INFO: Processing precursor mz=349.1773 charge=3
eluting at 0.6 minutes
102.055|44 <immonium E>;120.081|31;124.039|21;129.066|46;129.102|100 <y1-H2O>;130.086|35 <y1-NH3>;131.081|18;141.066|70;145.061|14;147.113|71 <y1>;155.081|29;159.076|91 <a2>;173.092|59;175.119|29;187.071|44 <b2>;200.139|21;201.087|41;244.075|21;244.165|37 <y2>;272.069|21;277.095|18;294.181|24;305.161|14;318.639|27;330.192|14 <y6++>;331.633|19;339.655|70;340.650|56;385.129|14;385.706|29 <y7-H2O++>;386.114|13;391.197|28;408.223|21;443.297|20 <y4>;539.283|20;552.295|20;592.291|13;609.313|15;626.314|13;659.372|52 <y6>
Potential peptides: {"GEAESEAKPK": "high"}
Calculated mass: 1044.5088 Da | Matched intensity: 40% | Backbone bonds with an ion: 5 of 9 | Measured neutral mass: 1044.510 Da | Order taken from the database: G1-E2, A3-E4, S5-E6, A7-K8

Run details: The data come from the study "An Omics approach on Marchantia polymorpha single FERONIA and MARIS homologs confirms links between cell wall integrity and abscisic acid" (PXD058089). The biological material was derived from Marchantia polymorpha. The sample: run type: fraction series; material: thallus with rhizoids; pooled conditions: Tak-1, Tak-2, Mpfer-1, Mpmri-1; extract: strong cation exchange fractionation; fraction: SCX fraction 5. Cleavage enzyme: trypsin. The fragmentation method was HCD, and the measurements were made on Q Exactive Plus.